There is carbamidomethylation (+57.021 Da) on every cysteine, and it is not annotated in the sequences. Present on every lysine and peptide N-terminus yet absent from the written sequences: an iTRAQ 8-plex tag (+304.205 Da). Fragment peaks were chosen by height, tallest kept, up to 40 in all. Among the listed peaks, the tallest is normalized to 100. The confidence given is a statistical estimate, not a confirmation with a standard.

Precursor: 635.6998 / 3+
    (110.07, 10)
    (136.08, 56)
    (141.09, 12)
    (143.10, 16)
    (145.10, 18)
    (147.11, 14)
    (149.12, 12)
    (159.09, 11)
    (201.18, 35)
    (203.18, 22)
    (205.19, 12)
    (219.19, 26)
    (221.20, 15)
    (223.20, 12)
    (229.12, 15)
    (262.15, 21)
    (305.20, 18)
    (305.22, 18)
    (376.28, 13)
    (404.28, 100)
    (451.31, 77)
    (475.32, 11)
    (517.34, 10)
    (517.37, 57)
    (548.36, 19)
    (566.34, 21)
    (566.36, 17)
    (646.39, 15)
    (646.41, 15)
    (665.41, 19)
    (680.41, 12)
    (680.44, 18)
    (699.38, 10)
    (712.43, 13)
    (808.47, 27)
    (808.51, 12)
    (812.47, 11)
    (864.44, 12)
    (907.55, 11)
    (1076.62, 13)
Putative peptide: VLYQVEGFVDK (99%)
Precursor mass error: -4.9 ppm; Share of listed intensity explained: 48%; Cleavages seen: 9 of 10; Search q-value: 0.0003; Taxon: Felis catus; Precursor neutral mass: 1904.078 Da; Order not shown by the fragments: E6-G7
Identified fragments: 136.08 -> Imm-Y, 376.28 -> a1, 404.28 -> b1, 451.31 -> y1, 517.37 -> b2, 566.34 -> y2, 665.41 -> y3, 680.44 -> b3, 808.47 -> b4, 812.47 -> y4, 907.55 -> b5

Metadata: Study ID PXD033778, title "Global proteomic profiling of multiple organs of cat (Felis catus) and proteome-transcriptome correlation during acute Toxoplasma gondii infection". Species sampled: Felis catus. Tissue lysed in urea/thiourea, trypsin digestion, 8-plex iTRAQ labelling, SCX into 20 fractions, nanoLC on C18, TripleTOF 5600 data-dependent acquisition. Conditions of this sample: time: 7 days post-infection. The peptides come from proteins digested with trypsin. Data acquired on TripleTOF 5600.